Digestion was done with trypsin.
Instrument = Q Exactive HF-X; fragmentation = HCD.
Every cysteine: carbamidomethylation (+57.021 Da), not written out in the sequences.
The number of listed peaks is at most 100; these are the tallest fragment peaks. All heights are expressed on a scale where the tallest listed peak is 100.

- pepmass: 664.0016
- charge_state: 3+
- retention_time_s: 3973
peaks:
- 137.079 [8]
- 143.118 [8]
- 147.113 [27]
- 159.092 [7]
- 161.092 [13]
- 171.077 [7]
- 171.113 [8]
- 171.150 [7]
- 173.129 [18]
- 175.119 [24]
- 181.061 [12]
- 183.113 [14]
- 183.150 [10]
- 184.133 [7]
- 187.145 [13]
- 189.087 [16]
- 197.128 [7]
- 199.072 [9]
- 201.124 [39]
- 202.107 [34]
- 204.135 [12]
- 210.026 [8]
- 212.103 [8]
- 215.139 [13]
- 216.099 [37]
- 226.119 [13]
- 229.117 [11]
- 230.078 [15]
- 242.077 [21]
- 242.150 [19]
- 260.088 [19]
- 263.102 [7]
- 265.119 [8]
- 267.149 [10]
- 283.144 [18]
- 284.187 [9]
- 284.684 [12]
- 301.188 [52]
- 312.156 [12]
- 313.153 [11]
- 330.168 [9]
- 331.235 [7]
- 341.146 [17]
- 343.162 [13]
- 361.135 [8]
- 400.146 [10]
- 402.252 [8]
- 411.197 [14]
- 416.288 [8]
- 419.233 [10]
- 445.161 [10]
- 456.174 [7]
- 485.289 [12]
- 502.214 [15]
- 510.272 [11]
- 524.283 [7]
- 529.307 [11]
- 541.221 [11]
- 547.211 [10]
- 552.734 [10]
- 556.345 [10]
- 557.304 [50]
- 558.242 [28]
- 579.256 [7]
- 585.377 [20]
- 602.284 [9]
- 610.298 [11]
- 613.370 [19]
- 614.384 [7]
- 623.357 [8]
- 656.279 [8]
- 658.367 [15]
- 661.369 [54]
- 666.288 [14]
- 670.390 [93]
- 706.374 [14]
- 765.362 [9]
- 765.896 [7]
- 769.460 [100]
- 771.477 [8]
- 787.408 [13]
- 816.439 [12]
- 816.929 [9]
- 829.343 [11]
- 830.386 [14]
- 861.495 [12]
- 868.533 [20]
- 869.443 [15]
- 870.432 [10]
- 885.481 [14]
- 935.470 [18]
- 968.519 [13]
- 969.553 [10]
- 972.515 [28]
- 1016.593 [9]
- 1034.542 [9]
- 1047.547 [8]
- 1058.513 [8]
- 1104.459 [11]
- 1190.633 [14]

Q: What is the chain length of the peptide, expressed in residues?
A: It has 19 residues.

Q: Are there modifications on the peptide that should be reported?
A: Negative.

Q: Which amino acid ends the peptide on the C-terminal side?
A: K (lysine).

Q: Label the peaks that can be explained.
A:
147.113  y1
331.235  y3
556.345  y5
613.370  y6
670.390  y7
769.460  y8
868.533  y9
485.289  y10²⁺
216.099  b2
445.161  b4
199.072  b2-NH3
541.221  b5-NH3
1104.459  b10-H2O
212.103  internal GGP
343.162  internal DNI

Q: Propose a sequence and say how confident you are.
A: SQDNIFDSNTVVGGPQAIK, probability 0.99
Apparently also in the isolation window: AGLLSGQDPLLSR/2 at m/z 663.87, with y1 175.119, b3 242.150, y5 585.377, y8 885.481, y9 972.515